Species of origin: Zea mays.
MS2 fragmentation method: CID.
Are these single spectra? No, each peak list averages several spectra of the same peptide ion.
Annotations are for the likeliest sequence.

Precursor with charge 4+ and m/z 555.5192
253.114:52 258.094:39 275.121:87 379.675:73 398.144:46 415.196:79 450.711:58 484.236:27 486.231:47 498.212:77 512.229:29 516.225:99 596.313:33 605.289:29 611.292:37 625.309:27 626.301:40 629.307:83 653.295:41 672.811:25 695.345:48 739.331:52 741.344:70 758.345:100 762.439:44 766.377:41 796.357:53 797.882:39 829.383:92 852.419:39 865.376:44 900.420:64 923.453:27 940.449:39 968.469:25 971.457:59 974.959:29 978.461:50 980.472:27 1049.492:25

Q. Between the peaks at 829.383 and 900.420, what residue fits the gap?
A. The separation is 71.037, consistent with alanine (A) at residue mass 71.037.

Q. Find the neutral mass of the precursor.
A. In daltons, 2218.048, from (m/z − 1.00728) × 4.

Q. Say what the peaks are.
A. y2 +SF at 253.114; b2 +HH at 275.121; b5 +PGS at 516.225; b6 +I at 629.307; b7 +E at 758.345; b7^2 at 379.675; b8 +A at 829.383; b8^2 at 415.196; b9 +A at 900.420; b9^2 at 450.711; b10 +A at 971.457; b10^2 at 486.231; b13^2 +IME at 672.811; b14^2 +H at 741.344; b15^2 +I at 797.882; b18^2 +LDG at 940.449; b5-H2O at 498.212; b6-H2O at 611.292; b19-H2O^2 at 974.959; int(MEH) at 398.144; int(PGSIE) at 484.236

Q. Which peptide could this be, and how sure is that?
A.
- HHPGSIEAAAIMEHILDGSSF (99%)

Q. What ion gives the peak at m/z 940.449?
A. Peak at m/z 940.449, assigned b18^2: the first 18 residues (HHPGSIEAAAIMEHILDG), charge 2+.

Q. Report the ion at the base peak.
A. Peak at m/z 758.345, assigned b7: the first 7 residues (HHPGSIE), charge 1+.

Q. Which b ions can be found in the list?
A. b2, b5, b6, b7, b8, b9, b10, b13, b14, b15 and b18.